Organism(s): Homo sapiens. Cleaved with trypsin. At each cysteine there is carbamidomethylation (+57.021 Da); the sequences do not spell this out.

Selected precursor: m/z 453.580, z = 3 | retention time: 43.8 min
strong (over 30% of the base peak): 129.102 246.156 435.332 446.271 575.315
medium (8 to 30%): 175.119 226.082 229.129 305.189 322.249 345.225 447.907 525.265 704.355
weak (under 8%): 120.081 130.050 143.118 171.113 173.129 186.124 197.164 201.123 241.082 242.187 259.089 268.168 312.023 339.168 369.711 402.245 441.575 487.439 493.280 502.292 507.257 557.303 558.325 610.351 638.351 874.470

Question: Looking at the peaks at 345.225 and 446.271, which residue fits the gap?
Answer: Peak-to-peak difference 101.046; matches threonine (T), residue mass 101.048.

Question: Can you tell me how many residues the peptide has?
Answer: A total of 12 residues.

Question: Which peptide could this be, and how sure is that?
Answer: QDLKGLEETVAR, 99%

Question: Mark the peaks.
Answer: [(175.119, "y1"), (246.156, "y2"), (345.225, "y3"), (446.271, "y4"), (575.315, "y5"), (704.355, "y6"), (874.470, "y8"), (558.325, "y10++"), (229.129, "y2-NH3"), (226.082, "b2-H2O"), (339.168, "b3-H2O"), (525.265, "b5-NH3"), (638.351, "b6-NH3"), (447.907, "precursor-NH3+++"), (143.118, "internal GL-CO"), (171.113, "internal GL"), (173.129, "internal TV-CO"), (186.124, "internal KG"), (201.123, "internal TV"), (242.187, "internal LK")]

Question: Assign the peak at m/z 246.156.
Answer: The peak at m/z 246.156 is y2: the last 2 residues (AR), charge 1+.